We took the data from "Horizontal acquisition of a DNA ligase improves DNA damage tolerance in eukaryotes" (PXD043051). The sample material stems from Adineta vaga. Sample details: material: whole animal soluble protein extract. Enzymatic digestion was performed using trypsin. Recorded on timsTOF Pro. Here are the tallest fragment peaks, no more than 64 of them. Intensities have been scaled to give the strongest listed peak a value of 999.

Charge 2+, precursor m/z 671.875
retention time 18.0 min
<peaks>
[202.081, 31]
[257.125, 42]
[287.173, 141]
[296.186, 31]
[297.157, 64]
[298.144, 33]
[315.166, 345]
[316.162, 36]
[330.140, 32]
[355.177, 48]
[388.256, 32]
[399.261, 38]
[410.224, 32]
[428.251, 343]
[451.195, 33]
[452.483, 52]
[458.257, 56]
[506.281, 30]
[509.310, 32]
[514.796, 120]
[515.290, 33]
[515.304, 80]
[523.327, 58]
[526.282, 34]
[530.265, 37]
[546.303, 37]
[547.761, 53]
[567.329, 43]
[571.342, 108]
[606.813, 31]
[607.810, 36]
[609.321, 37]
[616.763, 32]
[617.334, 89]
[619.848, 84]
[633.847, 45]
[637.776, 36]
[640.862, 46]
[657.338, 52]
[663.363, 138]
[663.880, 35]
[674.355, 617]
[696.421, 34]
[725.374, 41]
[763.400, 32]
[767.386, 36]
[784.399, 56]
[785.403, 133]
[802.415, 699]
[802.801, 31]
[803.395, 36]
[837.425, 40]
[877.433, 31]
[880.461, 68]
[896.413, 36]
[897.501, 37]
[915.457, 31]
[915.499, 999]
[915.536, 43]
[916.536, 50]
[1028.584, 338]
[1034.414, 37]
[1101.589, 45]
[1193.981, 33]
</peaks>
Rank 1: NSLIIQGAENKR - very strong, 99%
Mods: none | Cleavages seen: 7 of 11 | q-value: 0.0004 | Precursor neutral mass: 1341.735 Da
What each peak is:
<peaks>
[202.081, 31] b2
[257.125, 42] int QGA
[287.173, 141] a3
[296.186, 31] ?
[297.157, 64] b3-H2O
[298.144, 33] b3-NH3
[315.166, 345] b3
[316.162, 36] ?
[330.140, 32] ?
[355.177, 48] ?
[388.256, 32] ?
[399.261, 38] ?
[410.224, 32] ?
[428.251, 343] b4
[451.195, 33] ?
[452.483, 52] ?
[458.257, 56] y8++
[506.281, 30] y9-NH3++
[509.310, 32] ?
[514.796, 120] y9++
[515.290, 33] ?
[515.304, 80] ?
[523.327, 58] b5-H2O
[526.282, 34] ?
[530.265, 37] ?
[546.303, 37] y4
[547.761, 53] ?
[567.329, 43] ?
[571.342, 108] y10++
[606.813, 31] ?
[607.810, 36] ?
[609.321, 37] ?
[616.763, 32] ?
[617.334, 89] y5
[619.848, 84] ?
[633.847, 45] ?
[637.776, 36] ?
[640.862, 46] ?
[657.338, 52] y6-NH3
[663.363, 138] precursor-NH3++
[663.880, 35] ?
[674.355, 617] y6
[696.421, 34] ?
[725.374, 41] ?
[763.400, 32] ?
[767.386, 36] ?
[784.399, 56] y7-H2O
[785.403, 133] y7-NH3
[802.415, 699] y7
[802.801, 31] ?
[803.395, 36] ?
[837.425, 40] ?
[877.433, 31] ?
[880.461, 68] ?
[896.413, 36] ?
[897.501, 37] y8-H2O
[915.457, 31] ?
[915.499, 999] y8
[915.536, 43] ?
[916.536, 50] ?
[1028.584, 338] y9
[1034.414, 37] ?
[1101.589, 45] ?
[1193.981, 33] ?
</peaks>